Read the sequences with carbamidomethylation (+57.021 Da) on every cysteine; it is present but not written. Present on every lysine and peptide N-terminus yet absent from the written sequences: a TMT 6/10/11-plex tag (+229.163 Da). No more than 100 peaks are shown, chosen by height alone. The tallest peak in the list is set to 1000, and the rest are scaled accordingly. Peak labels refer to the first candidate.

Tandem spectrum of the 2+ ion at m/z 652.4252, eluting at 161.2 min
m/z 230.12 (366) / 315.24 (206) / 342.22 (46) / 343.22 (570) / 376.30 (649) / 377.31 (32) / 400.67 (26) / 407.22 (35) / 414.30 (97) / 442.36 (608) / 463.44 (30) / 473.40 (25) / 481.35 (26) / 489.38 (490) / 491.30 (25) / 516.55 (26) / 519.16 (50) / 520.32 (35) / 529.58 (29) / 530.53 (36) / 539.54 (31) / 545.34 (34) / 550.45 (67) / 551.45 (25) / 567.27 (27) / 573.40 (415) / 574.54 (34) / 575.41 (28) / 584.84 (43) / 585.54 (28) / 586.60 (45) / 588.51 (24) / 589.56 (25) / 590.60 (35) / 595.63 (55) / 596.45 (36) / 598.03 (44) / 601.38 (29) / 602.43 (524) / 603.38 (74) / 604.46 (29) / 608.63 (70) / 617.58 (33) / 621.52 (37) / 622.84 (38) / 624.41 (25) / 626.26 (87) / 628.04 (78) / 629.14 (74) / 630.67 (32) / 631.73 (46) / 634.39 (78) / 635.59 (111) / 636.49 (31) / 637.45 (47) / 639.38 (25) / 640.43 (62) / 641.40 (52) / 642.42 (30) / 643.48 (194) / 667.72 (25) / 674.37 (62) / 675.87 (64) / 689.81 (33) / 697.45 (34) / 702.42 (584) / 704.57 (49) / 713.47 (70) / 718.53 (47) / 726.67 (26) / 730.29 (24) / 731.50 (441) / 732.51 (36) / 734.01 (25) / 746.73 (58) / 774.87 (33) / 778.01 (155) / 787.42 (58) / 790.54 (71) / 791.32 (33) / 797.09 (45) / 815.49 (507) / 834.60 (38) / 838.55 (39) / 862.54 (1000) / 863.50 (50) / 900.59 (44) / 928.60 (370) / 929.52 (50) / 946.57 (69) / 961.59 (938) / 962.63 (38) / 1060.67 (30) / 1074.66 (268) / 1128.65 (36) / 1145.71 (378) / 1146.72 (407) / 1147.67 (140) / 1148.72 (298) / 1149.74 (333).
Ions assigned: {"376.30": "y1 +K", "489.38": "y2 +I", "602.43": "y3 +I", "731.50": "y4 +E", "862.54": "y5 +M", "961.59": "y6 +V", "343.22": "b1 +L", "442.36": "b2 +V", "573.40": "b3 +M", "702.42": "b4 +E", "815.49": "b5 +I", "928.60": "b6 +I", "713.47": "y4-H2O", "315.24": "a1", "414.30": "a2", "545.34": "a3", "900.59": "a6", "643.48": "prec-H2O 2+", "377.31": "y1 iso1", "574.54": "b3 iso1", "603.38": "y3 iso1", "732.51": "y4 iso1", "863.50": "y5 iso1", "929.52": "b6 iso1", "962.63": "y6 iso1"}
Rank 1: LVMEIIK
Confidence: 99%
Chemical formula: C55[13C]8H112N10[15N]2O14S
Matched intensity: 61%
Backbone bonds with an ion: 6 of 6
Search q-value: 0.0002
Protein match: Probable helicase senataxin (SETX, Q7Z333)
Residues: 2322-2328
Taxon: Homo sapiens
Stretches of unproven order: none

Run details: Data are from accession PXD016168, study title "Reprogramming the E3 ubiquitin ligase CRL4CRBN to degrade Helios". Taxonomy: Homo sapiens. Sample details: run type: fraction series; strain: Jurkat; material: cells; health: T-cell acute lymphoblastic leukemia cell line; time: 4 hours; tmt channels: vehicle (DMSO) x3, ALV1 1 µM, ALV2 1 µM; fraction: 1. Digest: trypsin. Precursors were fragmented using CID; instrument: Orbitrap Fusion Lumos. Fragment m/z values are accurate only to about 0.5.